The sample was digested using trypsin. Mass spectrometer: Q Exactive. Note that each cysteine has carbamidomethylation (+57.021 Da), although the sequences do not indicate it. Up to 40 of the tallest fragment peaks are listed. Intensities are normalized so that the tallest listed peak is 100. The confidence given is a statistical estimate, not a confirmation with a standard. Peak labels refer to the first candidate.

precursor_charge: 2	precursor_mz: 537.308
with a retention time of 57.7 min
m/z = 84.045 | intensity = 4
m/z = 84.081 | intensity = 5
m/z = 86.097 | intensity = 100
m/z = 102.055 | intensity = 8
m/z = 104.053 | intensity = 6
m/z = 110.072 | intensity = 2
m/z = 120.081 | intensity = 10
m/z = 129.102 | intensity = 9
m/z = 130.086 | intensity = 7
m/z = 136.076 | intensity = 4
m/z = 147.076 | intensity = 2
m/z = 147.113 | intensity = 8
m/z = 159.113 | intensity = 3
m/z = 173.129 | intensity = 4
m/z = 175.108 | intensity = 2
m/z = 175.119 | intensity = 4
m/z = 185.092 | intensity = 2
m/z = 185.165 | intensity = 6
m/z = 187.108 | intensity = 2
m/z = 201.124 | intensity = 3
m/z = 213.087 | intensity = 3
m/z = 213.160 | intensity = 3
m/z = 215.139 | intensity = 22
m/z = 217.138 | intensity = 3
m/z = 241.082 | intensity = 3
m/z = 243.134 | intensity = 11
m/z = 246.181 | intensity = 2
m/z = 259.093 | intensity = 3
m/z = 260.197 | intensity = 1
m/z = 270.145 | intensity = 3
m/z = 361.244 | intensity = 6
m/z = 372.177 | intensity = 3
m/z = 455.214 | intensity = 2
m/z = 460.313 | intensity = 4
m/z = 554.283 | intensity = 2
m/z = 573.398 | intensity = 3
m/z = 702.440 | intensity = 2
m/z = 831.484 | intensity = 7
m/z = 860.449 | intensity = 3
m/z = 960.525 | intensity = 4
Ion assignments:
y1 +K 147.113
y2 +L 260.197
y3 +T 361.244
y4 +V 460.313
y5 +I 573.398
y6 +E 702.440
y7 +E 831.484
y8 +E 960.525
b2 +IE 243.134
b3 +E 372.177
y1-H2O 129.102
y1-NH3 130.086
a2 215.139
VT-CO internal 173.129
IV-CO internal 185.165
VT internal 201.124
IV internal 213.160
EE-H2O internal 241.082
EE internal 259.093
imm(E-H2O) 84.045
imm(K-NH3) 84.081
imm(L/I) 86.097
imm(E) 102.055
Possible peptides:
1. IEEEIVTLK, confident
Formula: C48H84N10O17
Monoisotopic mass: 1072.6016 Da
Intensity explained: 80%
Backbone bonds with an ion: 8 of 8
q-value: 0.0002